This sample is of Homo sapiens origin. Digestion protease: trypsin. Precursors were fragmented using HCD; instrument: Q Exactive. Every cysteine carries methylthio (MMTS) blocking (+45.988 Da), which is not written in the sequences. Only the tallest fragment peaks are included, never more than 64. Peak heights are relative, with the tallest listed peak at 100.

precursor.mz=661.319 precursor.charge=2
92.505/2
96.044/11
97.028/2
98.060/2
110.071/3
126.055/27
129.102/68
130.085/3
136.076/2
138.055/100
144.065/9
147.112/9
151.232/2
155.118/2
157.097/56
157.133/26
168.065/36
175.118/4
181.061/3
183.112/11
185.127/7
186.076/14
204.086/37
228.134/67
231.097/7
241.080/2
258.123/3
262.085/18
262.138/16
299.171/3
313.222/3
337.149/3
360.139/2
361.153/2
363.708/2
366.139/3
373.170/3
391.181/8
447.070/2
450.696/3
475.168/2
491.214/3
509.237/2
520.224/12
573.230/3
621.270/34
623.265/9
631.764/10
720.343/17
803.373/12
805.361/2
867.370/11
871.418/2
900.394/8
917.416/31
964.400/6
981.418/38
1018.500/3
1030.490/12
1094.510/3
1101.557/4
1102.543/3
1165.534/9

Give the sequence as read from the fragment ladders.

In neutral form, the 2+ precursor at m/z 661.319 has a mass of 1320.623 Da.

Reading from the C-terminal end, the y series starts at water plus a proton (19.018):
y1 147.112: +128.094 = K
y2 262.138: +115.026 = D
y3 391.181: +129.043 = E
y4 520.224: +129.043 = E
y5 621.270: +101.046 = T
y6 720.343: +99.073 = V
y7 867.370: +147.027 = M(+15.99)
y8 981.418: +114.048 = N
y9 1094.510: +113.092 = L/I
y10 1165.534: +71.024 = A
End of the y ladder to MH+: 156.10 = possibly R, or G + V (order not shown)

From the N-terminus, the b series, with one proton (1.007) as its origin:
b ion 157.097: +156.090 = possibly R, or G + V (order not shown)
b ion 228.134: +71.037 = A

Reading, N- to C-terminus: {156.090}ALNM(ox)VTEEDK (unresolved stretches are given as masses). Read L as L or I.

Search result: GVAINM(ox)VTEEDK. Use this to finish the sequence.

156.090 = GV (calculated 156.090)
Peptide mass: 1320.623 Da (calculated).

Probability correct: 99%
Labelled peaks: y1 +K at 147.112, y2 +D at 262.138, y3 +E at 391.181, y4 +E at 520.224, y5 +T at 621.270, y6 +V at 720.343, y7 +M(ox) at 867.370, y8 +N at 981.418, y8++ at 491.214, y9 +I at 1094.510, y10 +A at 1165.534, b2 +GV at 157.097, b3 +A at 228.134, y1-NH3 at 130.085, y3-H2O at 373.170, y7-CH4SO at 803.373, y8-CH4SO at 917.416, y8-NH3 at 964.400, a2 at 129.102, int. AI-CO at 157.133, int. AI at 185.127, int. TE at 231.097, int. NM(ox) at 262.085, int. AIN at 299.171, int. TEE at 360.139, int. NM(ox)V at 361.153, int. TEED at 475.168